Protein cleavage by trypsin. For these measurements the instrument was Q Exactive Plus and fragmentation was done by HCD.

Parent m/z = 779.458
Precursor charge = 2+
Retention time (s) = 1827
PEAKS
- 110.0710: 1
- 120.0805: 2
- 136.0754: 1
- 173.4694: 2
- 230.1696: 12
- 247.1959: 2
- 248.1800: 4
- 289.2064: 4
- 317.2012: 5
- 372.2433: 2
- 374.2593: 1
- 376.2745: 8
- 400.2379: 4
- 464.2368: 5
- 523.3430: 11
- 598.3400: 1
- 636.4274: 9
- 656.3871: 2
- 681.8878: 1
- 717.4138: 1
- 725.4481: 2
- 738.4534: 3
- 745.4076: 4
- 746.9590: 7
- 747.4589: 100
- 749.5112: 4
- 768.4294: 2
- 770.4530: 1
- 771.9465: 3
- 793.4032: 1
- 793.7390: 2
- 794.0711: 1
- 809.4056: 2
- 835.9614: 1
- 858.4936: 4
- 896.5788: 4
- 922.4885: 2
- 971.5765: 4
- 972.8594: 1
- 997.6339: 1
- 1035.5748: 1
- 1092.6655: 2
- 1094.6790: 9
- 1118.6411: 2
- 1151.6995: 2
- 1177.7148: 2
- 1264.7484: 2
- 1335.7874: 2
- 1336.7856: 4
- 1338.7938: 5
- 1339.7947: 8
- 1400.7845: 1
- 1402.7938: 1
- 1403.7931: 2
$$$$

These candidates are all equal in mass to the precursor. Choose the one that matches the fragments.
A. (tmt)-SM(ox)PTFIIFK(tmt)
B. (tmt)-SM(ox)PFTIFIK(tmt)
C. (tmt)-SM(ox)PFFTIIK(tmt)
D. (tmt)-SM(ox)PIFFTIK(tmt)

A, i.e. (tmt)-SM(ox)PTFIIFK(tmt). Matches (b and y ions) = 12 for A, 9 for B, 5 for C and 5 for D.

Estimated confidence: 99%
Annotation:
376.2745 y1
523.3430 y2
636.4274 y3
749.5112 y4
896.5788 y5
997.6339 y6
1094.6790 y7
317.2012 b1
464.2368 b2
809.4056 b5
922.4885 b6
1035.5748 b7
1177.7148 y8-CH4SO
400.2379 b2-CH4SO
598.3400 b4-CH4SO
745.4076 b5-CH4SO
858.4936 b6-CH4SO
971.5765 b7-CH4SO
1118.6411 b8-CH4SO
289.2064 a1
747.4589 p-CH4SO^2
770.4530 p-H2O^2
120.0805 imm. F
230.1696 whole tag